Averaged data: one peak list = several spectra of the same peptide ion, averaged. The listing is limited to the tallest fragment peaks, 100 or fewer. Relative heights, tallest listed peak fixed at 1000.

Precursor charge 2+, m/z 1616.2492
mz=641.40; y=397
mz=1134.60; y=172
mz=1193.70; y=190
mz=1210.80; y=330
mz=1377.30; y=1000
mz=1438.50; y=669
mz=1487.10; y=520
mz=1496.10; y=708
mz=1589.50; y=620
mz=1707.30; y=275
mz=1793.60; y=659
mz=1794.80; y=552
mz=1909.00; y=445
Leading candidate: IGAPTAEEISQLLDSVETNEEENDEELEK
Confidence in the match: toss-up
Other possibilities: nothing close
Assigned peaks: y9 (1134.60) | b12-NH3 (1193.70) | b12 (1210.80) | y11 (1377.30) | y26²⁺ (1496.10) | y15 (1793.60) | y16 (1909.00)

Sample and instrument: Derived from Schizosaccharomyces pombe. For these spectra the fragmentation method was CID. Fragment masses are of low resolution, good to about 0.5 m/z.